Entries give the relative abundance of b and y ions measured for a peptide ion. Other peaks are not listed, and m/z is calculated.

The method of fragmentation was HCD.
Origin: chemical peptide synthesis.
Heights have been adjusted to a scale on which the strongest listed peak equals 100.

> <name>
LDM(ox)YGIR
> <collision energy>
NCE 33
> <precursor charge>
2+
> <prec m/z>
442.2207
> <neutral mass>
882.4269
       M/Z          I      label
   175.119         58         y1
   229.118         29         b2
   288.203         11         y2
   328.165          3       y5^2
   345.224         61         y3
   376.154         12         b3
   385.679          3       y6^2
   508.288        100         y4
   655.323         50         y5
   770.350         88         y6

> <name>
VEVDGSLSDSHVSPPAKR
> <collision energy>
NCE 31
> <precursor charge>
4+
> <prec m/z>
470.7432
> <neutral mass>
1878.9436
       M/Z          I      label
   175.119         22         y1
   229.118         90         b2
   284.682         10       y5^2
   297.843          2       y8^3
   303.214          3         y2
   326.854          4       y9^3
   328.198          4       y6^2
   374.251          4         y3
   431.902          4      y12^3
   443.214          3         b4
   446.262         13       y8^2
   460.913          1      y13^3
   471.304         24         y4
   479.920          4      y14^3
   489.778         31       y9^2
   518.262          3      y15^3
   547.291         20      y10^2
   568.357         51         y5
   587.267          2         b6
   590.807        100      y11^2
   647.349         53      y12^2
   655.389         77         y6
   690.865         26      y13^2
   719.376         79      y14^2
   754.457         32         y7
   776.889         88      y15^2
   891.516          7         y8
   978.548          5         y9
  1093.575          2        y10
  1180.607          4        y11

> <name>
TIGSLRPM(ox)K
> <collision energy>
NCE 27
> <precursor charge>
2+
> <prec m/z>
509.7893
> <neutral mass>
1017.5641
       M/Z          I      label
   147.113          2         y1
   215.139         27         b2
   272.160          3         b3
   359.193          1         b4
   391.201          4         y3
   402.723         14       y7^2
   459.266          9       y8^2
   547.302          3         y4
   628.378          3         b6
   660.386          4         y5
   747.418          5         y6
   804.440        100         y7
   872.466          1         b8

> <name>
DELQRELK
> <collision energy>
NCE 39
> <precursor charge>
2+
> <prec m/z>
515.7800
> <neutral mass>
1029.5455
       M/Z          I      label
   147.113         78         y1
   245.077        100         b2
   260.197         42         y2
   321.664          5       b5^2
   337.203          3       y5^2
   358.161         10         b3
   389.239          4         y3
   393.745         34       y6^2
   458.267         16       y7^2
   545.341         28         y4
   642.321         30         b5
   673.399         68         y5
   771.363         65         b6
   786.483         84         y6
   884.447         18         b7

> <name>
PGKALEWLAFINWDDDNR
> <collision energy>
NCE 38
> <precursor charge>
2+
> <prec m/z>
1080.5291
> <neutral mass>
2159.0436
       M/Z          I      label
   155.081          6         b2
   175.119         20         y1
   283.176         40         b3
   289.162        100         y2
   354.214         44         b4
   404.189         33         y3
   467.298         14         b5
   519.216         35         y4
   596.340         12         b6
   634.243          8         y5
   782.420         12         b7
   820.322         10         y6
   895.504          5         b8
   934.365         16         y7
   966.541          4         b9
  1047.449         18         y8
  1113.609          5        b10
  1194.517         24         y9
  1265.555         41        y10
  1378.639         24        y11
  1564.718         25        y12
  1693.760          8        y13
  1806.845          9        y14
  1877.882          4        y15

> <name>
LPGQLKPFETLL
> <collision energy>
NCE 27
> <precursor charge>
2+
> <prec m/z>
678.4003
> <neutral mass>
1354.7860
       M/Z          I      label
   132.102          6         y1
   211.144         12         b2
   245.186         27         y2
   268.166          3         b3
   346.234          9         y3
   396.224         27         b4
   505.787          9       b9^2
   509.308         21         b5
   556.311         85      b10^2
   612.853        100      b11^2
   621.858         82      y11^2
   637.403         24         b6
   719.397         18         y6
   847.492         15         y7
   881.524          6         b8
   960.576         15         y8
  1010.567         30         b9
  1111.615         55        b10
  1145.656         30        y10
  1224.699          9        b11
  1242.709          9        y11

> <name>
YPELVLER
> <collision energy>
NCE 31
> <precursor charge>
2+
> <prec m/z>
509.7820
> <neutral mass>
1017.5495
       M/Z          I      label
   175.119          9         y1
   261.123          9         b2
   304.162          3         y2
   390.166          7         b3
   417.246         14         y3
   428.250        100       y7^2
   503.250          2         b4
   516.314         24         y4
   629.398         38         y5
   758.441         47         y6
   855.493         23         y7

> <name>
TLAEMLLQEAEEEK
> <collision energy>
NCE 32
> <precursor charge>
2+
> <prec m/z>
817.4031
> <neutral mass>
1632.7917
       M/Z          I      label
   147.113         11         y1
   215.139        100         b2
   276.155         15         y2
   286.176         39         b3
   405.198         16         y3
   415.219         31         b4
   534.241         23         y4
   546.259         13         b5
   605.278         36         y5
   659.343         12         b6
   734.320         44         y6
   772.427          3         b7
   862.379         51         y7
   975.463         97         y8
  1088.547         70         y9
  1219.588         53        y10
  1348.630         36        y11
  1419.667         62        y12

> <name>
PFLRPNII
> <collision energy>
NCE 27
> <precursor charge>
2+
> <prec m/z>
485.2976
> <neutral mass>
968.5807
       M/Z          I      label
   132.102         15         y1
   245.186          7         y2
   306.187          9       b5^2
   363.208          7       b6^2
   419.750          4       b7^2
   456.282          4         y4
   514.314         35         b4
   725.409        100         b6
   838.493         25         b7

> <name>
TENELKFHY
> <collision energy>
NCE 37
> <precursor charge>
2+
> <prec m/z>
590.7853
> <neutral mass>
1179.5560
       M/Z          I      label
   182.081         15         y1
   231.098         68         b2
   319.140        100         y2
   345.140         15         b3
   466.208         44         y3
   474.183         12         b4
   475.740          5       y7^2
   540.261          2       y8^2
   594.303         26         y4
   707.388         28         y5
   836.430         11         y6
   862.430          6         b7
   950.473         21         y7

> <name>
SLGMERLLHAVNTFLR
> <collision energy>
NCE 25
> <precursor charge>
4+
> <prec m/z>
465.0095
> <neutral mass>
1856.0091
       M/Z          I      label
   201.123          6         b2
   288.203          2         y2
   435.271          2         y3
   479.267          2       y8^2
   490.284          2      y12^3
   519.282          1       b9^2
   533.964          2      y13^3
   536.319          2         y4
   552.972        100      y14^3
   554.800          2      b10^2
   590.666         10      y15^3
   650.362          8         y5
   661.356          1      b12^2
   749.430          4         y6
   820.468          4         y7